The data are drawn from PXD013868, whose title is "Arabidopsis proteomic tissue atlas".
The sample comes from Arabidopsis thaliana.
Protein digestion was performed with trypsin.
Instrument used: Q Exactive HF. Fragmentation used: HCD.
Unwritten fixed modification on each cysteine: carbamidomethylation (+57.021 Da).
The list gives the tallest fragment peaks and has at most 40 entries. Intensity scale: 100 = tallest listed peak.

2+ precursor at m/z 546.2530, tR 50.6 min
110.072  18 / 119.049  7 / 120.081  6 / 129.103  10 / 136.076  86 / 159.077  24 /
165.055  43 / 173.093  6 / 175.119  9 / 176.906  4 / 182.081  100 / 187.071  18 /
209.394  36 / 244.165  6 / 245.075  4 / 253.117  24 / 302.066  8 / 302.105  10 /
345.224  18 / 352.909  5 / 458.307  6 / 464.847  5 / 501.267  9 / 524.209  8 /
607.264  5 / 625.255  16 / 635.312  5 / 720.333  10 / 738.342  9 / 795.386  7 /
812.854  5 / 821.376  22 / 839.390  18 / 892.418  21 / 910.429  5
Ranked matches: {"DAAEHTLTAY": "very strong, 99%"}
Modifications: none | Molecular formula: C47H70N12O18 | Intensity explained: 65% | Peptide ends: one end was not made by the enzyme
Ion assignments: [(182.081, "y1"), (136.076, "Y immonium"), (159.077, "a2"), (253.117, "y2"), (821.376, "b8-18"), (892.418, "b9-18"), (839.390, "b8"), (187.071, "b2"), (110.072, "H immonium"), (625.255, "b6"), (720.333, "b7-18"), (738.342, "b7"), (524.209, "b5"), (173.093, "internal TA"), (910.429, "b9")]